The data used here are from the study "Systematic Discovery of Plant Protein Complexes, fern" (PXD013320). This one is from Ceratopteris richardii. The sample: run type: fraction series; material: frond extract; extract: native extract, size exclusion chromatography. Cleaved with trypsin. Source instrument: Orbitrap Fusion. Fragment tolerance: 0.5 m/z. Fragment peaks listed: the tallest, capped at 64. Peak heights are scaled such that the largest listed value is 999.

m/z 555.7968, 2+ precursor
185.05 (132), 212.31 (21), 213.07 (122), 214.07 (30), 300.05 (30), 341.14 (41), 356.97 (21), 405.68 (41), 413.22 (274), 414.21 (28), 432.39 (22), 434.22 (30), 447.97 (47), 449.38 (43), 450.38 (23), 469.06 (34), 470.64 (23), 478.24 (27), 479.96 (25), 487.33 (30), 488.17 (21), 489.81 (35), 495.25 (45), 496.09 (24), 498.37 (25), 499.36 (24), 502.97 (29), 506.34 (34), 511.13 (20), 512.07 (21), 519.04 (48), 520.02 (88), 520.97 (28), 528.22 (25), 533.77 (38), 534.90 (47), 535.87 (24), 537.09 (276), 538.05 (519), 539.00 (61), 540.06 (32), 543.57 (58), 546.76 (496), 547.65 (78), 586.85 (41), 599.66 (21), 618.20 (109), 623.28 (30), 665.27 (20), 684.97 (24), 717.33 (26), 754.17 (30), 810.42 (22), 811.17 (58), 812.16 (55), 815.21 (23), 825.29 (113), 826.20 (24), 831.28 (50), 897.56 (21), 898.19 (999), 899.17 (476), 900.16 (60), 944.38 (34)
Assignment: VISGMDVVYK (fairly confident)
Elemental formula: C50H83N11O15S; Monoisotopic mass: 1109.5791 Da; Mass error: -0.0 ppm; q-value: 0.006; Measured neutral mass: 1109.579 Da
What each peak is: a2 at 185.05, b2 at 213.07, b3 at 300.05, b4 at 356.97, p-H2O++ at 546.76, y5 at 623.28, y6 at 754.17, y7 at 811.17, y8 at 898.19, y8 13C at 899.17